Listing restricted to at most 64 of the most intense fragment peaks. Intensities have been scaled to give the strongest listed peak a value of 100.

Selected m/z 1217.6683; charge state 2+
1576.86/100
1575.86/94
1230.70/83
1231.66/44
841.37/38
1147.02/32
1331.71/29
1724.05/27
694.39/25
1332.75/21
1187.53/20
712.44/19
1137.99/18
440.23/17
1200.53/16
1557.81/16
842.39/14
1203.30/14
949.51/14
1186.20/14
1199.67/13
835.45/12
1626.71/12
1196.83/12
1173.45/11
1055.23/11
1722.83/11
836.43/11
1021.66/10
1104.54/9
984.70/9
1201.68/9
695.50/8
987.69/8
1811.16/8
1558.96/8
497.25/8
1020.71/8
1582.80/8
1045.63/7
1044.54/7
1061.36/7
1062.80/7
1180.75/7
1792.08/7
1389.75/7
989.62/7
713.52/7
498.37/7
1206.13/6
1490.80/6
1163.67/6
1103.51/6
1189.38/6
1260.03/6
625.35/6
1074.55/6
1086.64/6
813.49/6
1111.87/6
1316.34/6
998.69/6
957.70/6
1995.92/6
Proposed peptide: (carb)-VAIIGQSFPFTPIANPAYFIPK (85%); else other (15%)
PTMs: carbamylation on the N-terminus; Chemical formula: C119H176N26O29; Calculated mass: 2433.3097 Da; Cleavages seen: 11 of 21; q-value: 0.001; Measured neutral mass: 2433.322 Da; Order not fixed by the main ion series: A2-I4, P9-F10, P12-I13, P16-K22
Marked peaks: 835.45 y7, 949.51 y8, 1020.71 y9, 1230.70 y11, 1331.71 y12, 1575.86 y14, 1722.83 y15, 1147.02 y21 2+, 440.23 b4, 497.25 b5, 625.35 b6, 712.44 b7, 1103.51 b10, 1557.81 y14-H2O, 1792.08 y16-H2O, 1045.63 y19-H2O 2+, 694.39 b7-H2O, 841.37 b8-H2O, 1086.64 b10-NH3, 1187.53 b11-NH3, 1582.80 b15-NH3, 695.50 b7-H2O M+1, 713.52 b7 M+1, 1231.66 y11 M+1, 1332.75 y12 M+1, 1558.96 y14-H2O M+1, 1576.86 y14 M+1

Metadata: The sample material stems from Acidithiobacillus caldus. Reference proteome of the acidophilic sulfur-oxidising bacterium Acidithiobacillus caldus grown axenically in continuous culture, part of a biomining project studying planktonic and biofilm cells of single and mixed acidophile cultures on chalcopyrite. Proteins were proteolysed with trypsin. MS2 spectra: CID, acquired on LTQ Orbitrap Elite. Expect fragment mass errors of up to 0.5 m/z.